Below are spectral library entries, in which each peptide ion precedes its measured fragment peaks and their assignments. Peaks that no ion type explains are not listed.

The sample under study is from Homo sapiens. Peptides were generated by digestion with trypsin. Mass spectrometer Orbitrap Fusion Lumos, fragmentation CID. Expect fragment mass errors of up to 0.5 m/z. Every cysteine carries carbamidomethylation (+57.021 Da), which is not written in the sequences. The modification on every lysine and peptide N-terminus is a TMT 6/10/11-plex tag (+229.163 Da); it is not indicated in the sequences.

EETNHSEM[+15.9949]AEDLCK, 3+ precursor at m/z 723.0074
productMz = 376.35 | intensity = 37.7 | ion = y1,
productMz = 464.35 | intensity = 28.6 | ion = b6^2+,
productMz = 488.36 | intensity = 14.5 | ion = b2,
productMz = 519.86 | intensity = 18.6 | ion = b7-H2O^2+,
productMz = 528.87 | intensity = 35.0 | ion = b7^2+,
productMz = 536.41 | intensity = 79.7 | ion = y2,
productMz = 593.57 | intensity = 20.4 | ion = b8-H2O^2+,
productMz = 602.36 | intensity = 43.9 | ion = b8^2+,
productMz = 637.98 | intensity = 31.1 | ion = b9^2+,
productMz = 649.45 | intensity = 49.2 | ion = y3,
productMz = 693.35 | intensity = 25.1 | ion = b10-H2O^2+,
productMz = 759.99 | intensity = 100.0 | ion = b11^2+,
productMz = 764.53 | intensity = 62.5 | ion = y4,
productMz = 765.49 | intensity = 9.0 | ion = y4 isotope,
productMz = 816.43 | intensity = 49.2 | ion = b12^2+,
productMz = 840.46 | intensity = 34.6 | ion = b5 or y12^2+,
productMz = 893.60 | intensity = 32.1 | ion = y5,
productMz = 927.50 | intensity = 12.9 | ion = b6,
productMz = 964.50 | intensity = 20.8 | ion = y6,
productMz = 1111.57 | intensity = 21.1 | ion = y7
Est. probability: 99%